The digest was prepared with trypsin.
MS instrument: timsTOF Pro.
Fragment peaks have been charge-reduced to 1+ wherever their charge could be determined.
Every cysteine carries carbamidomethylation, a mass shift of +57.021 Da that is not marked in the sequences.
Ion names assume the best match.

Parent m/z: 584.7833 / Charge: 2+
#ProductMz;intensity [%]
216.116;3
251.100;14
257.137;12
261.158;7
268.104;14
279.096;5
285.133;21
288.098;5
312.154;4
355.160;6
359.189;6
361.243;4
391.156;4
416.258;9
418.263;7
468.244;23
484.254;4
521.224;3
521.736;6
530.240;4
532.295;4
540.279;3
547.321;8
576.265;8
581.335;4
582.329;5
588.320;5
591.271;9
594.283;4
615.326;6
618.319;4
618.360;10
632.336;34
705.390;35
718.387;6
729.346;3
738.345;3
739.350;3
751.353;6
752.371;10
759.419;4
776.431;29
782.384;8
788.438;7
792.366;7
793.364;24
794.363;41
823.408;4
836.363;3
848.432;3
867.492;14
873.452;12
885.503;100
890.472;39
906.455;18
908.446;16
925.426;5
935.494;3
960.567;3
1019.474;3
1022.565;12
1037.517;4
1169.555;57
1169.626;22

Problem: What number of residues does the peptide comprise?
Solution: The peptide has 10 residues.

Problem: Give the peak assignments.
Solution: 361.24: y3 +LTK, 547.32: y4 +W, 618.36: y5 +A, 705.39: y6 +S, 776.43: y7 +A, 890.47: y8 +N, 279.10: b2 +DY, 251.10: a2, 576.27: precursor-NH3²⁺

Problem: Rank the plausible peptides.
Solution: DYNASAWLTK - 99%

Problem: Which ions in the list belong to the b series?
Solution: b2.